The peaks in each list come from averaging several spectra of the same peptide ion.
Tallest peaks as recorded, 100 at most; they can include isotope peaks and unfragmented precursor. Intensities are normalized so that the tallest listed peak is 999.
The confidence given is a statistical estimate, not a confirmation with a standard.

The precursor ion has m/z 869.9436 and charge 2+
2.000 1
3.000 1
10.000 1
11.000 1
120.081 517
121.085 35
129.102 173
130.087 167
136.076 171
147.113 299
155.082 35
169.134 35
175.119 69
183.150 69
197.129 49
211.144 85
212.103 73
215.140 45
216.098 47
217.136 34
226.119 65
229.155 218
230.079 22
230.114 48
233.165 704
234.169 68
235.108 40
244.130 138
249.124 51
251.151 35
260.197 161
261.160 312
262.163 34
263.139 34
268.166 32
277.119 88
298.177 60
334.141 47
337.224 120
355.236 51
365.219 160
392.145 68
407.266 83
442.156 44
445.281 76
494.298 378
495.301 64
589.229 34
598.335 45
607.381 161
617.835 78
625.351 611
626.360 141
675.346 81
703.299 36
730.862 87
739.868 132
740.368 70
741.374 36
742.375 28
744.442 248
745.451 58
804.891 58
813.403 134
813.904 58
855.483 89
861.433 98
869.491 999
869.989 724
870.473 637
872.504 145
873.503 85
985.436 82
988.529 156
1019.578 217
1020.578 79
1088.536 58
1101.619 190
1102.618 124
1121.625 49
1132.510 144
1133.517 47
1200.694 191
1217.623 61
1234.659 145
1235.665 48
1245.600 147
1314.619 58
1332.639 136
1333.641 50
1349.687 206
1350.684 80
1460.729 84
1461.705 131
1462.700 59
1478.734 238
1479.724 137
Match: LFEDNTFQHISFIK [confident]
Formula: C82H119N19O23
Theoretical neutral mass: 1737.8726 Da
Residues the ladder does not order: N5-T6
Peak labels:
233.165	a2
120.081	imm. F
494.298	y4
261.160	b2
147.113	y1
744.442	y6
1478.734	y12
1019.578	y8
1349.687	y11
129.102	y1-H2O
130.087	y1-NH3
607.381	y5
260.197	y2
1245.600	b10
872.504	y7
1234.659	y10
1132.510	b9
1479.724	y12 M+1
1332.639	b11
813.403	y13 2+
739.868	y12 2+
861.433	precursor-NH3 2+
855.483	y7-NH3
277.119	internal FE
730.862	y12-H2O 2+
873.503	y7 M+1
1460.729	y12-H2O
407.266	y3
675.346	y11 2+
1350.684	y11 M+1
1020.578	y8 M+1
617.835	y10 2+
740.368	y12 2+ M+1
392.145	internal FED
234.169	a2 M+1
495.301	y4 M+1
1217.623	y10-NH3
1314.619	b11-H2O
745.451	y6 M+1
804.891	y13-NH3 2+
813.904	y13 2+ M+1
249.124	internal TF
1333.641	b11 M+1
1235.665	y10 M+1
216.098	internal NT
1133.517	b9 M+1
235.108	internal SF
703.299	b6-NH3
121.085	imm. F M+1
251.151	internal HI
262.163	b2 M+1
230.079	internal DN

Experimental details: Organism(s): Escherichia coli. Ions fragmented via HCD.